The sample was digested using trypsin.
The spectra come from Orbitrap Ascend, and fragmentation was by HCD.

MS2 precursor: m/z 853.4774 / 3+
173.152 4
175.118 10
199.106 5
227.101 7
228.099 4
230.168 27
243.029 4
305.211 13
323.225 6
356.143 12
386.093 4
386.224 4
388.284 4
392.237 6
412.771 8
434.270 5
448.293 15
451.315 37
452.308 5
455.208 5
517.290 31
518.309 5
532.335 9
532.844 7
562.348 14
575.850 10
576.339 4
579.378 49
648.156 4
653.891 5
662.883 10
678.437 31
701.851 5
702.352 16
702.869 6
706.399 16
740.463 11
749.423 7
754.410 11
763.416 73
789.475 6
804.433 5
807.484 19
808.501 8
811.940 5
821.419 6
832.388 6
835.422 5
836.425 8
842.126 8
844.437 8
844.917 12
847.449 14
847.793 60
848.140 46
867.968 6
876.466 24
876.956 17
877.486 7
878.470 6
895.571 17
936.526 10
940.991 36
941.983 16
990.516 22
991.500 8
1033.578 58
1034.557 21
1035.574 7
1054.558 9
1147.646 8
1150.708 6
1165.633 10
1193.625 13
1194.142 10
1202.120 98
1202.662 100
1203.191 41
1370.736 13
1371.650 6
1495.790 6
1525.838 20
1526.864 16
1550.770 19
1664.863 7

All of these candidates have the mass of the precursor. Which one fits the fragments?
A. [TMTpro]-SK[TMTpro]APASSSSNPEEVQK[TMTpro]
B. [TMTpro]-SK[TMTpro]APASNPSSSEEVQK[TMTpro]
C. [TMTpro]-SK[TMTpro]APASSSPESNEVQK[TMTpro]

A - [TMTpro]-SK[TMTpro]APASSSSNPEEVQK[TMTpro]. Count the b and y ions that match: 22 for A, 16 for B and 15 for C.

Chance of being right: 99%
Peaks accounted for: 199.106 internal PE-CO; 227.101 internal PE; 305.211 intact tag; 356.143 internal PEE; 392.237 b1; 412.771 b2(2+); 448.293 b3(2+); 451.315 y1; 455.208 internal PEEV; 517.290 y6(2+); 532.335 b5(2+); 562.348 y2-NH3; 575.850 b6(2+); 579.378 y2; 653.891 b8-H2O(2+); 662.883 b8(2+); 678.437 y3; 706.399 b9(2+); 754.410 b10-H2O(2+); 763.416 b10(2+); 789.475 y4-H2O; 807.484 y4; 811.940 b11(2+); 847.793 precursor-NH3(3+); 867.968 b12-NH3(2+); 876.466 b12(2+); 895.571 b3; 936.526 y5; 940.991 b13(2+); 990.516 b14(2+); 1033.578 y6; 1054.558 b15(2+); 1150.708 b6; 1525.838 b10